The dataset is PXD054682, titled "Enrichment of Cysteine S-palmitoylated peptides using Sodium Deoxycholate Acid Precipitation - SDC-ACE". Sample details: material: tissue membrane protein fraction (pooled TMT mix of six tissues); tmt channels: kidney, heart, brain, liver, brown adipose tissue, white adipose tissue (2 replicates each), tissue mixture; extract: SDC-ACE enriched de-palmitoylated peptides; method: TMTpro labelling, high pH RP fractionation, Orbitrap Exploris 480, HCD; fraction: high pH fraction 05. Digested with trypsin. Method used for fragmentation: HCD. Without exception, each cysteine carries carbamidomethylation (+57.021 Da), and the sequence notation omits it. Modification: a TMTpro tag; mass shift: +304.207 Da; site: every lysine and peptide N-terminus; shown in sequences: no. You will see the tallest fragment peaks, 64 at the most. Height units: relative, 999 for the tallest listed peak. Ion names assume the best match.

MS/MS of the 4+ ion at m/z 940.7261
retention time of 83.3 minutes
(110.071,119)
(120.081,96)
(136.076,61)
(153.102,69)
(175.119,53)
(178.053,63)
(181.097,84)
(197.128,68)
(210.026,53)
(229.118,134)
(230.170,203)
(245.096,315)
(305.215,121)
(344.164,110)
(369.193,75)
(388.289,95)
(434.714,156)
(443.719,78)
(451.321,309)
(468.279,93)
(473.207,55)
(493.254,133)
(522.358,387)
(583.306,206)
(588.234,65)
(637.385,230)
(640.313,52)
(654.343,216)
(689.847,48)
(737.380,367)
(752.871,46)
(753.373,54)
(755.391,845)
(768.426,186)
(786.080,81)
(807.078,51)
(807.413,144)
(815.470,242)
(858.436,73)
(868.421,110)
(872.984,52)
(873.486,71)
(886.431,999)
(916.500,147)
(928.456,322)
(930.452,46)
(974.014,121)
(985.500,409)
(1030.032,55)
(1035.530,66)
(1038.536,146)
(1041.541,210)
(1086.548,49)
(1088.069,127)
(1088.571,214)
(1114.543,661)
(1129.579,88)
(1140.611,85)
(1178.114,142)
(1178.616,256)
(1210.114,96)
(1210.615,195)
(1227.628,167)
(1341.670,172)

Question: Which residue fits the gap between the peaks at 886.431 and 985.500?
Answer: The spacing comes out at 99.069. That corresponds to valine (V), residue mass 99.068.

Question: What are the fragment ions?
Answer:
mz,ion
136.076,Y immonium
229.118,int VE
245.096,int PM[Oxidation]
305.215,intact tag
344.164,int PM[Oxidation]V
451.321,y1
468.279,b1
473.207,int PM[Oxidation]VE
522.358,y2
583.306,b2
588.234,int PM[Oxidation]VED
637.385,y3
654.343,b3
737.380,b4-H2O
755.391,b4
768.426,y4
807.078,y16+++
807.413,y16+++ M+1
815.470,y9++
858.436,a5
868.421,b5-H2O
872.984,y10++
873.486,y10++ M+1
886.431,b5
916.500,y11++
928.456,y5
974.014,y12++
985.500,b6
1038.536,y13++
1041.541,y6
1086.548,a7
1088.069,y14++
1088.571,y14++ M+1
1114.543,b7
1140.611,y7
1178.114,y16-CH4SO++
1178.616,y16-CH4SO++ M+1
1210.114,y16++
1210.615,y16++ M+1
1227.628,b8
1341.670,b9

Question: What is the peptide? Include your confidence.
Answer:
#1 YDATMVEINPM[Oxidation]VEDSDGKVLCMDAK | very high

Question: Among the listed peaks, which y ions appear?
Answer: y1, y2, y3, y4, y5, y6, y7, y9, y10, y11, y12, y13, y14 and y16.